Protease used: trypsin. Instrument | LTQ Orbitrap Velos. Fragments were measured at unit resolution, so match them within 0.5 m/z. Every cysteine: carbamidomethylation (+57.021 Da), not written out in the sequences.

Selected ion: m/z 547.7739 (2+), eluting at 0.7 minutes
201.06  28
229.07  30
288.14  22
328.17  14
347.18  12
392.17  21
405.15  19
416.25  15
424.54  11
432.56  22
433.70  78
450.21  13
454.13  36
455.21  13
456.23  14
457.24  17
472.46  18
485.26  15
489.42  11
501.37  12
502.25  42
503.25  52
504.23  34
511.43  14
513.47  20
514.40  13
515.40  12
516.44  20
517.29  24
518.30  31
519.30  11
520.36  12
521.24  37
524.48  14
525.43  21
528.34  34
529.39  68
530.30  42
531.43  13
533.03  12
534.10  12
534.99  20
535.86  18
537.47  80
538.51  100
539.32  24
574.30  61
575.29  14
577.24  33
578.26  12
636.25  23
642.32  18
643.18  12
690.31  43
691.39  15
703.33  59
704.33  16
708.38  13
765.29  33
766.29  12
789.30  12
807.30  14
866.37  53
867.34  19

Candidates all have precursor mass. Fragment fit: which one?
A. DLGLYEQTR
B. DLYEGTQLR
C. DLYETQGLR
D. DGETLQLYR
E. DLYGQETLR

Selected: B, DLYEGTQLR. The matched b and y ions number 6 for A, 12 for B, 9 for C, 2 for D and 9 for E.

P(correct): 99%
Peak identities:
ion	m/z
a_2	201.06
b_2	229.07
y_2	288.14
b_3	392.17
y_3	416.25
y_7 2+	433.70
y_4	517.29
b_4	521.24
prec-H2O 2+	538.51
y_5	574.30
y_5 13C	575.29
y_6	703.33
y_6 13C	704.33
b_7-H2O	789.30
b_7	807.30
y_7	866.37
y_7 13C	867.34